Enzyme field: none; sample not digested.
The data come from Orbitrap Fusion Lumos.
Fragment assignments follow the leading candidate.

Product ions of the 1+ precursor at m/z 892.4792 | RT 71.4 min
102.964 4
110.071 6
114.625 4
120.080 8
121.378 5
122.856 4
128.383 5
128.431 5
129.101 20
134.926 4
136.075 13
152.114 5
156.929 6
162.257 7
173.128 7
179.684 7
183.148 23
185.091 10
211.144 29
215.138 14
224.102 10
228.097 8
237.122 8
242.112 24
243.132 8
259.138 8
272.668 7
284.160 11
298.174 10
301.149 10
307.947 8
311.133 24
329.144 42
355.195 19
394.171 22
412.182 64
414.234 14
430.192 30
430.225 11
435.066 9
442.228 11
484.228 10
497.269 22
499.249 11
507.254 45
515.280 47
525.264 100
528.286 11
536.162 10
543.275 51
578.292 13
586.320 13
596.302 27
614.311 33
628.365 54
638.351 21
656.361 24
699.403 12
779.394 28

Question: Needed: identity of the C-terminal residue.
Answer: Phenylalanine, symbol F.

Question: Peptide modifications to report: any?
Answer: No modifications to list.

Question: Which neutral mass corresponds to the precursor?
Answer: It comes to 891.472 Da, via (m/z − 1.00728) × 1.

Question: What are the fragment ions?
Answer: 120.080 F immonium | 183.148 a2+ | 211.144 b2+ | 224.102 int. PSG-H2O | 237.122 y2+ | 242.112 int. PSG | 298.174 b3+ | 329.144 int. PSGS | 355.195 b4+ | 414.234 a5+ | 430.192 int. PSGST | 442.228 b5+ | 515.280 a6+ | 525.264 b6-H2O+ | 543.275 b6+ | 628.365 a7+ | 638.351 b7-H2O+ | 656.361 b7+ | 779.394 y8+

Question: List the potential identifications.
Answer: IPSGSTLAF
Confidence: high, 99%

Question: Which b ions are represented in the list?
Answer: b2, b3, b4, b5, b6 and b7.

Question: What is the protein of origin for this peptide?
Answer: Gasdermin-D (GSDMD, P57764, Homo sapiens), residues 208 to 216.